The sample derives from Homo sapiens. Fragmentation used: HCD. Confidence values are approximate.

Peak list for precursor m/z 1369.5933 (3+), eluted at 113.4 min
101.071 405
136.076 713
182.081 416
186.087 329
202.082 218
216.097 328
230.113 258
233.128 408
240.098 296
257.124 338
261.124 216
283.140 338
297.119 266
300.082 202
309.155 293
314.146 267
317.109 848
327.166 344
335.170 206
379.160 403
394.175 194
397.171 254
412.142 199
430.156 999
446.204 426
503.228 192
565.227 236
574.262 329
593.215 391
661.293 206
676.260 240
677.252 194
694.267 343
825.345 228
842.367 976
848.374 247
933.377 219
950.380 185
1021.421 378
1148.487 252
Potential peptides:
1. [Acetyl]-ASNDYTQQATQSYGAYPTQPGQGYSQQSSQPYGQQSY, 60%
Precursor neutral mass: 4105.758 Da
What each peak is: y1 at 182.08 | y3 at 397.17 | y7 at 842.37 | b4 at 430.16 | b5 at 593.22 | b6 at 694.27 | b8 at 950.38 | b9 at 1021.42 | y3-H2O at 379.16 | y5-NH3 at 565.23 | y7-NH3 at 825.35 | b3-H2O at 297.12 | b4-H2O at 412.14 | b6-H2O at 676.26 | internal GQ at 186.09 | internal SN at 202.08 | internal QS at 216.10 | internal TQ at 230.11 | internal YP-CO at 233.13 | internal QQ at 257.12 | internal YP at 261.12 | internal QPG at 283.14 | internal PTQ-H2O at 309.16 | internal GQQ at 314.15 | internal SND at 317.11 | internal PTQ at 327.17 | internal QPYG at 446.20 | internal PGQGY at 503.23 | internal PYGQQ at 574.26 | internal PYGQQS at 661.29 | immonium Q at 101.07 | immonium Y at 136.08